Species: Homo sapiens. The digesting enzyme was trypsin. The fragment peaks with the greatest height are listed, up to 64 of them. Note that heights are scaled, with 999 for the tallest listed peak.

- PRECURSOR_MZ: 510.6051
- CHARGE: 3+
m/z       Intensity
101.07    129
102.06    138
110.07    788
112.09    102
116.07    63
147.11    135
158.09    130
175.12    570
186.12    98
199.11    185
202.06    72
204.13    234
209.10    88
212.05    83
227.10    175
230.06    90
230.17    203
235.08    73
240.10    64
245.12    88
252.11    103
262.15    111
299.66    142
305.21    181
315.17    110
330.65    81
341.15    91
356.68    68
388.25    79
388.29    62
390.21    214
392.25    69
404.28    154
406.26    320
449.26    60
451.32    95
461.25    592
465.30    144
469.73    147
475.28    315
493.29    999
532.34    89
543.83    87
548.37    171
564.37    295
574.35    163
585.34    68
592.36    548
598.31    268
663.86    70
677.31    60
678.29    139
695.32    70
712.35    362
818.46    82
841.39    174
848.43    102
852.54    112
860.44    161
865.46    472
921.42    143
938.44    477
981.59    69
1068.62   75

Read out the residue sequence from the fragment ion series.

With m/z 510.6051 and charge 3+, the precursor has a neutral mass of 1528.793 Da.

Series: y; read from: C-terminus; start: water plus a proton (19.018):
y1 175.12: +156.10 = R
y2 262.15: +87.03 = S
y3 390.21: +128.06 = Q
y4 461.25: +71.04 = A
y5 598.31: +137.06 = H
y6 712.35: +114.04 = N
y7 841.39: +129.04 = E
y8 938.44: +97.05 = P
Beyond the last y ion, up to the whole peptide (MH+): 591.36 = a gap that fits M + R, after taking off the terminal +304.21 (order open)

b series from the N-terminal end, starting value H+ (1.007):
b1 406.26: +405.25 = T with the terminal +304.21
b2 493.29: +87.03 = S
b3 592.36: +99.07 = V
b5 818.46: +226.10 = a gap that fits E + P (order open)

Assigned peptide (+304.21)-TSVPENHAQSR, theoretical mass 1528.792 Da.

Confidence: 99%
Fragment annotation: 101.07 = immonium Q, 102.06 = immonium E, 110.07 = immonium H, 112.09 = immonium R-17, 158.09 = y1-17, 175.12 = y1, 199.11 = internal PE-28, 209.10 = internal HA, 227.10 = internal PE, 245.12 = y2-17, 252.11 = internal NH, 262.15 = y2, 299.66 = y5^2, 305.21 = cleaved tag, 341.15 = internal PEN, 356.68 = y6^2, 390.21 = y3, 406.26 = b1, 461.25 = y4, 465.30 = a2, 469.73 = y8^2, 475.28 = b2-18, 493.29 = b2, 564.37 = a3, 574.35 = b3-18, 592.36 = b3, 598.31 = y5, 695.32 = y6-17, 712.35 = y6, 818.46 = b5, 841.39 = y7, 921.42 = y8-17, 938.44 = y8